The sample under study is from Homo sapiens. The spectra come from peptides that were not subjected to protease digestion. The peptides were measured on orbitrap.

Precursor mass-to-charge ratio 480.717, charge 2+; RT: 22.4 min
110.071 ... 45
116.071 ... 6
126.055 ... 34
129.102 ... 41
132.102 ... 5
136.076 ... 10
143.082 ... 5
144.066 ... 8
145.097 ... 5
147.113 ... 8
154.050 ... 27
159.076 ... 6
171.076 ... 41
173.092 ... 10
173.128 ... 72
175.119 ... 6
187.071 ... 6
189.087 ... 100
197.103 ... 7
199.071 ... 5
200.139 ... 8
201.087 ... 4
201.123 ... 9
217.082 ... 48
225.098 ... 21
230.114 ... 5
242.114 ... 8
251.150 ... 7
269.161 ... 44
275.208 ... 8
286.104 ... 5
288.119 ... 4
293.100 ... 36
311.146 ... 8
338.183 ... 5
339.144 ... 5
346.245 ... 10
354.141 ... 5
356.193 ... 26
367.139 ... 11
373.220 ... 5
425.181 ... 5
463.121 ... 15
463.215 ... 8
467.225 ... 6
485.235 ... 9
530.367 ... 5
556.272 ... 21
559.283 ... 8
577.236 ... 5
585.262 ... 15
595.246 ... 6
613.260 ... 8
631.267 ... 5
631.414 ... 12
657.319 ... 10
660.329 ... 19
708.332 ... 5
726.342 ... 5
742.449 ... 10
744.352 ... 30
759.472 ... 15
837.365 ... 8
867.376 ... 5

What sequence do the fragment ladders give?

The precursor m/z of 480.717 at charge 2+ translates to a neutral mass of 959.419 Da.

y ladder as read from the C-terminus, with water plus a proton (19.018) as the base:
y1 132.102: +113.084 = L/I
y2 269.161: +137.059 = H
y3 356.193: +87.032 = S
y4 485.235: +129.042 = E
y5 556.272: +71.037 = A
y6 657.319: +101.047 = T
y7 744.352: +87.033 = S
The gap from the last y ion to the whole peptide (MH+) is 216.07, which corresponds to a gap that fits C + L/I, or D + T, or E + S (order open)

Combined: [gap 216.07]STAESHL. These steps give only the mass of each gap. L stands for leucine or isoleucine, which have the same mass.

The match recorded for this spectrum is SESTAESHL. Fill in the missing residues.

216.07 Da is SE, whose residues add up to 216.075.
The whole peptide comes to 959.420 Da, against 959.419 measured.

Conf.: confident
Identified fragments: 110.071 imm H | 132.102 y1 | 189.087 a2 | 199.071 b2-H2O | 217.082 b2 | 251.150 y2-H2O | 269.161 y2 | 286.104 b3-H2O | 288.119 int AES | 338.183 y3-H2O | 354.141 int ESH | 356.193 y3 | 425.181 int AESH | 467.225 y4-H2O | 485.235 y4 | 556.272 y5 | 657.319 y6 | 726.342 y7-H2O | 744.352 y7